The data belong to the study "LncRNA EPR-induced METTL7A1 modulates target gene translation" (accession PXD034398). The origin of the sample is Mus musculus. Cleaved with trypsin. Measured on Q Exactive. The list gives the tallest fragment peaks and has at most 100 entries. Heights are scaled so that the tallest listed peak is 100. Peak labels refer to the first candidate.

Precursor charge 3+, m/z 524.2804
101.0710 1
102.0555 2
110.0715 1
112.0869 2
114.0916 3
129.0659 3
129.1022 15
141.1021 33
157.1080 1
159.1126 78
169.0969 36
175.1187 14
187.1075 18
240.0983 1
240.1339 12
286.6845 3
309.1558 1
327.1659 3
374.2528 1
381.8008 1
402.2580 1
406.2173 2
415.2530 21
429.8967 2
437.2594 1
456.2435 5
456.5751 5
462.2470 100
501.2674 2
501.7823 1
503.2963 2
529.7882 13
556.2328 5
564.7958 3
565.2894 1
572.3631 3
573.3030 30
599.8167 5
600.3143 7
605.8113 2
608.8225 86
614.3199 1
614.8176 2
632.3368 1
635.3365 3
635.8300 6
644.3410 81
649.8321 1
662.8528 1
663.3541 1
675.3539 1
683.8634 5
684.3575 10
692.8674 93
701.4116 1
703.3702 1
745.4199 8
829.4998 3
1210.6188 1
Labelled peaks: 102.0555 = imm E | 112.0869 = imm R-17 | 157.1080 = y1-18 | 159.1126 = a2 | 169.0969 = b2-18 | 175.1187 = y1 | 187.1075 = b2 | 240.1339 = internal PAA | 286.6845 = y5^2 | 327.1659 = internal PAAS | 402.2580 = y3 | 415.2530 = y7^2 | 429.8967 = y13^3 | 462.2470 = y14^3 | 529.7882 = y10^2 | 564.7958 = y11-17^2 | 572.3631 = y5 | 573.3030 = y11^2 | 599.8167 = y12-18^2 | 600.3143 = y12-17^2 | 608.8225 = y12^2 | 635.3365 = y13-18^2 | 635.8300 = y13-17^2 | 644.3410 = y13^2 | 683.8634 = y14-18^2 | 684.3575 = y14-17^2 | 692.8674 = y14^2 | 829.4998 = y7
Suggested sequence: SVPAASGGDKEAVARR
Match probability: 0.99
Formula: C64H111N23O23 | Theoretical neutral mass: 1569.8223 Da | Organism: Mus musculus | Residues the ladder does not order: S1-V2, G7-D9, K10-E11, A12-V13, A14-R15